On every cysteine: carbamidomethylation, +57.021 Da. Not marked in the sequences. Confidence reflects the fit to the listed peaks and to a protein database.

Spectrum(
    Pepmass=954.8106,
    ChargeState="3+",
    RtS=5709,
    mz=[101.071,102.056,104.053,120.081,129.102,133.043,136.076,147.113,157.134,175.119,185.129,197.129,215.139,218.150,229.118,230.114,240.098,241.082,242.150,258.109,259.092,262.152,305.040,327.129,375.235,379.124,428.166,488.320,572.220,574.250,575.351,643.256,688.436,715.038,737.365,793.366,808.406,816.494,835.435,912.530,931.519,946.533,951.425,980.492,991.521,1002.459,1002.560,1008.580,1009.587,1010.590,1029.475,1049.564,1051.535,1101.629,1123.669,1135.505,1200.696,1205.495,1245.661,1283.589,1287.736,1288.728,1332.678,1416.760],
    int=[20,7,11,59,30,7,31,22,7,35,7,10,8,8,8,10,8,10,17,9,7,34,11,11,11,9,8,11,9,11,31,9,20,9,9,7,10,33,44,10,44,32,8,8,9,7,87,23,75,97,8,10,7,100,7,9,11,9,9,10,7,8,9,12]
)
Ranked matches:
1. GSASEAAGGPEYQLQESVVADQISLLSR, probability 99%
Formula: C121H196N34O46; Monoisotopic mass: 2861.4043 Da; Mass error: +2.0 ppm; Explained intensity: 42%; From protein: Serine/threonine-protein kinase ULK1 (ULK1, O75385); Order not shown by the fragments: G1-A7, G8-Q15
Assignments:
| m/z | ion |
|---|---|
| 175.119 | y1 +R |
| 262.152 | y2 +S |
| 375.235 | y3 +L |
| 488.320 | y4 +L |
| 575.351 | y5 +S |
| 688.436 | y6 +I |
| 816.494 | y7 +Q |
| 931.519 | y8 +D |
| 1002.560 | y9 +A |
| 1101.629 | y10 +V |
| 1200.696 | y11 +V |
| 1287.736 | y12 +S |
| 1416.760 | y13 +E |
| 574.250 | b7 |
| 101.071 | imm Q |
| 102.056 | imm E |
| 136.076 | imm Y |
| 1288.728 | y12 isotope |

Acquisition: Species of origin: Homo sapiens. Recorded for this sample: material: kidney tissue; method: LC-MS/MS, Q Exactive HF. For digestion, trypsin was used. The peptide ions were fragmented by HCD.